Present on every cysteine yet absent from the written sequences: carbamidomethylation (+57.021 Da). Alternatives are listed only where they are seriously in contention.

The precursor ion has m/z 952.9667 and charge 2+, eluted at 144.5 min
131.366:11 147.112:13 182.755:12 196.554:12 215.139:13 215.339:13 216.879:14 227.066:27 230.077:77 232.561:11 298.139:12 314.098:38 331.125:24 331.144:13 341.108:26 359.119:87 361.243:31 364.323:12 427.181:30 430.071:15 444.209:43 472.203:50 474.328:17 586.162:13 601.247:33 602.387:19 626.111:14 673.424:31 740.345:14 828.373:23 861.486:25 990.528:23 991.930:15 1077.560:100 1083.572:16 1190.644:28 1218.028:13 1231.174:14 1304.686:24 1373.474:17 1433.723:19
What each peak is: 147.112 is y1, 215.139 is internal LT, 227.066 is b2-H2O, 230.077 is internal DN, 331.125 is a3, 331.144 is internal MAQ, 341.108 is b3-H2O, 359.119 is b3, 361.243 is y3, 444.209 is a4, 472.203 is b4, 474.328 is y4, 601.247 is b5, 602.387 is y5, 673.424 is y6, 828.373 is b7, 861.486 is y8, 990.528 is y9, 1077.560 is y10, 1190.644 is y11, 1304.686 is y12, 1433.723 is y13
ID: [Acetyl]-SDNIENISEGMAQLTLK 99%
Modifications: acetylation on the N-terminus | Chemical formula: C79H133N21O31S | Calculated monoisotopic mass: 1903.9197 Da | Error: -0.5 ppm | Bond coverage: 12 of 16 | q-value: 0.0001 | Source protein: creatine kinase (CKB, A0A671XBF3) | Residues: 2-18 | Organism: Sparus aurata | Precursor neutral mass: 1903.919 Da | Order taken from the database: S1-N3, G10-M11, T15-L16

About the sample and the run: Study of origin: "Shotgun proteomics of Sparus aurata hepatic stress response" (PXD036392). Taxonomy: Sparus aurata. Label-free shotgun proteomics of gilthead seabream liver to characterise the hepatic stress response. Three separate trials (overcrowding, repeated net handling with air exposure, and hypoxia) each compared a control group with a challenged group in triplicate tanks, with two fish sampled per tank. Sample details: material: liver; trial: overcrowding; time: 54 days. Digest: trypsin. These spectra were measured on Q Exactive.